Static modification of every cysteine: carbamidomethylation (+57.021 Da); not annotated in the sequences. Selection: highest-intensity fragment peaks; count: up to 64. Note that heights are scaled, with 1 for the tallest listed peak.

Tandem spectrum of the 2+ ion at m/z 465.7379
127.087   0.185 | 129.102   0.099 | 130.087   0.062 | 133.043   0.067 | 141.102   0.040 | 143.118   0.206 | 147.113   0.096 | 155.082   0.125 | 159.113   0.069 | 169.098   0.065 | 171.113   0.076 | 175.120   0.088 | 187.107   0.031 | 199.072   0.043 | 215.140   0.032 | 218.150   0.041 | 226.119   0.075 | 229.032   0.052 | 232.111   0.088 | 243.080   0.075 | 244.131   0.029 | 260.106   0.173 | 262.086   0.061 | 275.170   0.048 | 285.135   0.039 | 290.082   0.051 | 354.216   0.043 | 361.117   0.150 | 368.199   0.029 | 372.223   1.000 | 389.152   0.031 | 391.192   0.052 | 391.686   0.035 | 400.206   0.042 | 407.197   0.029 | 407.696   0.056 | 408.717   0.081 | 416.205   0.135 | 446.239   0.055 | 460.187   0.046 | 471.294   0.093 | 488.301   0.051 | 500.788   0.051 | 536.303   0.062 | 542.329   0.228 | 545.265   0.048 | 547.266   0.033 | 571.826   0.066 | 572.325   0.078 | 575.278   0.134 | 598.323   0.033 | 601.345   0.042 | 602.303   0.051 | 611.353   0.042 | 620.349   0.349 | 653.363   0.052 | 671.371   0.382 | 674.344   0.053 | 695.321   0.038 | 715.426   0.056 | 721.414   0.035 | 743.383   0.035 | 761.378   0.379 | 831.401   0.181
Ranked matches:
* VCEAVPGAK (0.99)
PTMs: only the fixed ones | Precursor mass error: -3.0 ppm | Bonds covered: 8 of 8
Peak annotations:
127.087,int(PG-CO)
129.102,y1-H2O
130.087,y1-NH3
133.043,immonium C(cam)
143.118,int(AV-CO)
147.113,y1
155.082,int(PG)
171.113,int(AV)
218.150,y2
226.119,int(PGA)
232.111,a2
260.106,b2
262.086,int(CE-CO)
275.170,y3
290.082,int(CE)
354.216,y4-H2O
361.117,int(CEA)
372.223,y4
389.152,b3
407.197,y8-H2O++
407.696,y8-NH3++
416.205,y8++
460.187,b4
471.294,y5
542.329,y6
653.363,y7-H2O
671.371,y7
695.321,b7-H2O
831.401,y8

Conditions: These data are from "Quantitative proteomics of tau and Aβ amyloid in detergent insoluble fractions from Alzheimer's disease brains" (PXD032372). The sample comes from Homo sapiens. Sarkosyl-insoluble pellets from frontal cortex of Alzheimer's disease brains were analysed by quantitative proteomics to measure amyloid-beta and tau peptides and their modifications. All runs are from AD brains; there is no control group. The sample: material: frontal cortex; clinical group: Alzheimer's disease. The peptides come from proteins digested with trypsin. Mass spectrometer Orbitrap Eclipse, fragmentation HCD.